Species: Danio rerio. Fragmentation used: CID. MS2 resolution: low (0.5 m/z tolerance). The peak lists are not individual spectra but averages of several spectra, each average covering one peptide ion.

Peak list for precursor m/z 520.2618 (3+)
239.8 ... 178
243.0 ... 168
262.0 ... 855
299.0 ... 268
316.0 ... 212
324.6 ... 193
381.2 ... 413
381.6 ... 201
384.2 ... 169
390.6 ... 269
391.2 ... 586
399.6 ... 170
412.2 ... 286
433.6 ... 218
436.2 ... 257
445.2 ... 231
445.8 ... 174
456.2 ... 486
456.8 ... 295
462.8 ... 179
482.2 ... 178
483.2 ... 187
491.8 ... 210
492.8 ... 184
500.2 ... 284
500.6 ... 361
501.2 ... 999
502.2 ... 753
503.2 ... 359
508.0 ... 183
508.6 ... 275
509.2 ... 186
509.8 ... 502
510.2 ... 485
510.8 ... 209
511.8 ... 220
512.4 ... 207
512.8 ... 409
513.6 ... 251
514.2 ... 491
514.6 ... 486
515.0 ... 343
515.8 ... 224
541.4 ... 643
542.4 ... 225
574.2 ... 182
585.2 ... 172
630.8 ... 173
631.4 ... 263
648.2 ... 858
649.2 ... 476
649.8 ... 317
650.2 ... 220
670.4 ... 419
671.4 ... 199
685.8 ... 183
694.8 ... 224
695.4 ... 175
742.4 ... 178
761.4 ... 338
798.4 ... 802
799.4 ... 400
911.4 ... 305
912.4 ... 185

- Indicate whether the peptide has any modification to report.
  None to report.

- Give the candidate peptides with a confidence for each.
  VAQLEEQLEQESR (almost certain, 99%)

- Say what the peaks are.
  y2 262.0
b3 299.0
y6++ 381.2
y3 391.2
b4 412.2
y7++ 445.2
b8++ 456.2
y8++ 509.8
parent-H2O+++ 514.6
b5 541.4
b5 iso1 542.4
y9++ 574.2
y10++ 630.8
y5 648.2
y5 iso1 649.2
b11++ 649.8
b6 670.4
b6 iso1 671.4
y11++ 694.8
y6 761.4
b7 798.4
b7 iso1 799.4
b8 911.4
b8 iso1 912.4

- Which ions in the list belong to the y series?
  y2, y3, y5, y6, y7, y8, y9, y10 and y11.